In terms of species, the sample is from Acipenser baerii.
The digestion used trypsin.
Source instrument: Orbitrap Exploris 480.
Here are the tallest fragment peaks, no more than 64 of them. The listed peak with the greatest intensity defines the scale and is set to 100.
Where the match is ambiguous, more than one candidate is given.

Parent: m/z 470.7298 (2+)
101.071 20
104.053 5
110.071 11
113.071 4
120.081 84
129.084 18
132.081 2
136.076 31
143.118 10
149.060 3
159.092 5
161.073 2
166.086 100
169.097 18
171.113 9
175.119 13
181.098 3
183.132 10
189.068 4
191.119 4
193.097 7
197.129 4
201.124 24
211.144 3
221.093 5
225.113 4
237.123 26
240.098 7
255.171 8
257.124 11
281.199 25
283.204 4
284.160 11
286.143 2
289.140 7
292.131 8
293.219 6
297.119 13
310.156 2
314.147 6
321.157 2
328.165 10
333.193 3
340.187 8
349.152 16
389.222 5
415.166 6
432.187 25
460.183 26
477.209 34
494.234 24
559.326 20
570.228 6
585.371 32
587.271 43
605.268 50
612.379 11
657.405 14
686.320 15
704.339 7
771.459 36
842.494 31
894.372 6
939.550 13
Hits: {"QQGYQVAF": "99%"}
PTMs: none
Chemical formula: C43H61N11O13
Calculated mass: 939.4450 Da
Error: +0.0 ppm
Bond coverage: 6 of 7
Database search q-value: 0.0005
Neutral mass: 939.445 Da
Order not shown by the fragments: none
Annotated peaks: 101.071 -> a1; 120.081 -> imm. F; 136.076 -> imm. Y; 143.118 -> internal VA-CO; 166.086 -> y1; 171.113 -> internal VA; 193.097 -> internal GY-CO; 221.093 -> internal GY; 237.123 -> y2; 240.098 -> b2-NH3; 257.124 -> b2; 292.131 -> internal YQ; 297.119 -> b3-NH3; 314.147 -> b3; 349.152 -> internal QGY; 460.183 -> b4-NH3; 477.209 -> b4; 605.268 -> b5; 686.320 -> b6-H2O; 704.339 -> b6